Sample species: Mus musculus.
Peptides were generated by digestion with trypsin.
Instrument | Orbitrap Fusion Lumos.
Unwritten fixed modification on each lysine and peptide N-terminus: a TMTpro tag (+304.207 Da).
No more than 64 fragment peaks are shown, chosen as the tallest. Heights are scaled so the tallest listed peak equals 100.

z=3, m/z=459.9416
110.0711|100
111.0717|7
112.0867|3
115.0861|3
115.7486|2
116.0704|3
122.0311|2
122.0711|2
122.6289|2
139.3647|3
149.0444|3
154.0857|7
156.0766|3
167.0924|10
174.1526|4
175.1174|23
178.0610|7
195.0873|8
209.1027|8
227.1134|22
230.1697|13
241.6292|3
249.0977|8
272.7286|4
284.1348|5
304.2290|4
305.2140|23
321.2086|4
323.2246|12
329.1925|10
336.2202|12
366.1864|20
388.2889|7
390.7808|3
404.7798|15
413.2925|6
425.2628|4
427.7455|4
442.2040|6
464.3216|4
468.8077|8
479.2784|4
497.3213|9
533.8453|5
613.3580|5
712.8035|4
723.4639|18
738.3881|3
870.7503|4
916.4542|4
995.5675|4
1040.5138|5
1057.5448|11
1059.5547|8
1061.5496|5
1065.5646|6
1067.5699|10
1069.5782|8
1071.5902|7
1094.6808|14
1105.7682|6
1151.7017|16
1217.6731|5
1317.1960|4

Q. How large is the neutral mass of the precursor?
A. The neutral mass is 1376.803 Da, from (m/z − 1.00728) × 3.

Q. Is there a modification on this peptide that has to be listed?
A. None.

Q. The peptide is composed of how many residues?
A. Residue count: 8.

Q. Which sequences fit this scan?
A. KAQGTGHA (prob. 98%)

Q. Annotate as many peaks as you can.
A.
110.0711 → imm. H
209.1027 → y2-H2O
227.1134 → y2
284.1348 → y3
305.2140 → intact tag
404.7798 → b2^2+
442.2040 → y5
468.8077 → b3^2+
497.3213 → b4^2+
1094.6808 → b5
1151.7017 → b6

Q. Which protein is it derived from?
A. Guanylate kinase (Guk1, Q64520), residues 191 to 198.

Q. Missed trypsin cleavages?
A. It contains 1, located after K1.